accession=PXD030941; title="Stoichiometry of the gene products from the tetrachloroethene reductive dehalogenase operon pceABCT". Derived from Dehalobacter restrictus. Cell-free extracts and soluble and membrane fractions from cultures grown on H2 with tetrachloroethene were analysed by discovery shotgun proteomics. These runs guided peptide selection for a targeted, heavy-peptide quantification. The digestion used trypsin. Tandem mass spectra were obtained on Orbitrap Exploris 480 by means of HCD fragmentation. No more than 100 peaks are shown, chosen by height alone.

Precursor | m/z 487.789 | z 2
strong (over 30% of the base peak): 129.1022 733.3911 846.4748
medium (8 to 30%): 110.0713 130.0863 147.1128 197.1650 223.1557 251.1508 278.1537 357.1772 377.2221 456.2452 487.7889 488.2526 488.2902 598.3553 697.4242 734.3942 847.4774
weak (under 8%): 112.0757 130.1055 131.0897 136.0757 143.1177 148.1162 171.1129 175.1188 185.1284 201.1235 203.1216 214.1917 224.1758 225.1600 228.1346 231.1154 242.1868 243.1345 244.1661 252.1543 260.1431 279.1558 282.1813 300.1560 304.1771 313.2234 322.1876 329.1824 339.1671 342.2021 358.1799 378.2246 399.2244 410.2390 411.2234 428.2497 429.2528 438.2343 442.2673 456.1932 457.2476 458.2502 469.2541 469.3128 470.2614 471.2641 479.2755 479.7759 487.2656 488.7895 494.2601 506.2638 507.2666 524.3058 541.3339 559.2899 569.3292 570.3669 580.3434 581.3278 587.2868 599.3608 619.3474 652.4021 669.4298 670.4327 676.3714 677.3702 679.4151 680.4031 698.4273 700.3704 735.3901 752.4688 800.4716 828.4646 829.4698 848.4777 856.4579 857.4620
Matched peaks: 129.1022 y1-H2O; 733.3911 y7; 846.4748 y8; 147.1128 y1; 734.3942 y7 isotope; 278.1537 y2; 487.7889 p^2+; 847.4774 y8 isotope; 697.4242 b7; 130.0863 y1-NH3; 357.1772 int GGLE; 598.3553 b6; 377.2221 y3; 488.2902 p^2+ isotope; 488.2526 y4-H2O; 479.2755 p-NH3^2+; 130.1055 y1-H2O isotope; 828.4646 b8; 506.2638 y4; 669.4298 a7; 228.1346 int LGG; 698.4273 b7 isotope; 848.4777 y8 2nd isotope; 242.1868 b2; 676.3714 y6; 581.3278 b6-NH3; 224.1758 b2-H2O; 479.7759 p-NH3^2+ isotope; 225.1600 b2-NH3; 599.3608 b6 isotope; 488.7895 p^2+ 2nd isotope; 214.1917 a2; 260.1431 y2-H2O; 680.4031 b7-NH3; 300.1560 int GLE; 829.4698 b8 isotope; 342.2021 int LEV; 469.3128 b5; 358.1799 int GGLE isotope; 279.1558 y2 isotope; 243.1345 int LE; 619.3474 y5; 580.3434 b6-H2O; 670.4327 a7 isotope; 378.2246 y3 isotope; 677.3702 y6 isotope; 679.4151 b7-H2O; 507.2666 y4 isotope; 203.1216 int VM-CO; 399.2244 int GLEV; 131.0897 y1-NH3 isotope; 282.1813 b3-NH3; 171.1129 int LG; 148.1162 y1 isotope; 231.1154 int VM; 143.1177 int LG-CO; 800.4716 a8
Proposed peptide: KLGGLEVMK (confident)
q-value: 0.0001
Protein match: Phosphoserine aminotransferase (serC, A0A857DEW4)
Position in protein: 256-264
Taxon: Dehalobacter restrictus